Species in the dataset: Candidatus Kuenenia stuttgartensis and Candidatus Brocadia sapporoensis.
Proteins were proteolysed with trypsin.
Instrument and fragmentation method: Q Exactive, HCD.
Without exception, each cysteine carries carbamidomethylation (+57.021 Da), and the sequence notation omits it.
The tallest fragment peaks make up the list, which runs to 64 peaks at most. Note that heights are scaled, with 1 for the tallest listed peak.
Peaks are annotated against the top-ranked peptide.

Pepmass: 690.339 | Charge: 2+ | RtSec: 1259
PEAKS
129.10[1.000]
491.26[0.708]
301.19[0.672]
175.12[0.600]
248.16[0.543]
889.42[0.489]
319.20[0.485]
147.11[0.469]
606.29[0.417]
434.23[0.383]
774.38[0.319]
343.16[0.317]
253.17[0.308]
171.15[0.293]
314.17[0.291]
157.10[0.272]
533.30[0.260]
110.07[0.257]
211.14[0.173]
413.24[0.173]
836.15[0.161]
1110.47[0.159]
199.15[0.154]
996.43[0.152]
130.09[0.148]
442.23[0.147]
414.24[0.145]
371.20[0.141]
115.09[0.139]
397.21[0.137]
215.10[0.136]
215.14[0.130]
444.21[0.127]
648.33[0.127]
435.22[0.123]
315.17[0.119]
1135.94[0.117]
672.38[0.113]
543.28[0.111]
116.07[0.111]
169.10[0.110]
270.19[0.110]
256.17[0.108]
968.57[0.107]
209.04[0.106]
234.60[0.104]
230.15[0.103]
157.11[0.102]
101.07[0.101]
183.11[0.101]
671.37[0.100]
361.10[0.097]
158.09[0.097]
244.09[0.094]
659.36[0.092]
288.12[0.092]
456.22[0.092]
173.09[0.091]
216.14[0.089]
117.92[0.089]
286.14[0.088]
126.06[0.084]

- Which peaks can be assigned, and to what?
  175.12: y1 +R
491.26: y4 +TSQ
606.29: y5 +D
996.43: y8 +FQD
1110.47: y9 +N
270.19: b2 +IR
659.36: b5 +NFQ
774.38: b6 +D
889.42: b7 +D
157.11: y1-H2O
158.09: y1-NH3
253.17: b2-NH3
101.07: imm Q

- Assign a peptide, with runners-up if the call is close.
  IRNFQDDTSQR (high, 99%)